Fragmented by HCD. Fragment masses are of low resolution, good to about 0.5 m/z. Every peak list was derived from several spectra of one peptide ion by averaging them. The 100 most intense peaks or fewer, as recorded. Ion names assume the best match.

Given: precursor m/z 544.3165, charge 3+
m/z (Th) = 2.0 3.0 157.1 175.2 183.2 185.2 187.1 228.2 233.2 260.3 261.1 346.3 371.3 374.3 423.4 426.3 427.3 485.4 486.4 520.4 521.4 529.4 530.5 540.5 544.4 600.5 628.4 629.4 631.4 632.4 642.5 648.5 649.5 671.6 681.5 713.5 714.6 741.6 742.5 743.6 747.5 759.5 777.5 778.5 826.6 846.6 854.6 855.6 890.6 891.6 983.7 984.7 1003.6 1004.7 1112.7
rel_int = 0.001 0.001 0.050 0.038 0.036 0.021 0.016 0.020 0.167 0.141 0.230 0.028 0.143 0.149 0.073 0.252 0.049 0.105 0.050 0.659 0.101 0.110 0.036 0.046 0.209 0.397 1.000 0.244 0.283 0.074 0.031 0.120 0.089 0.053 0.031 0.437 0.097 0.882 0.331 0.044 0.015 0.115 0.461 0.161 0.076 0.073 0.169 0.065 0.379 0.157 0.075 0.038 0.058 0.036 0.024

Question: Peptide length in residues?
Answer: The peptide has 14 residues.

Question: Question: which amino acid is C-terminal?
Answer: Lysine, symbol K.

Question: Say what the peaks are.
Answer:
260.3: y(2) +IK
423.4: y(3) +Y
520.4: y(4) +P
648.5: y(5) +Q
777.5: y(6) +E
890.6: y(7) +L
1003.6: y(8) +L
681.5: y(12)^2+
426.3: b(4)
628.4: b(6) +MA
741.6: b(7) +L
371.3: b(7)^2+
854.6: b(8) +L
983.7: b(9) +E
631.4: y(5)-17
759.5: y(6)-18
600.5: a(6)
427.3: b(4) isotope
521.4: y(4) isotope
629.4: b(6) isotope
632.4: y(5)-17 isotope
742.5: b(7) isotope
778.5: y(6) isotope
855.6: b(8) isotope
891.6: y(7) isotope
984.7: b(9) isotope
1004.7: y(8) isotope

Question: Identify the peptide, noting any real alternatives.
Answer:
* RLGVMALLEQPYIK | 99%

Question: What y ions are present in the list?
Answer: y2, y3, y4, y5, y6, y7, y8 and y12.

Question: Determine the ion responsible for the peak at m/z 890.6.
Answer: m/z 890.6: y(7), the last 7 residues (LEQPYIK), charge 1+.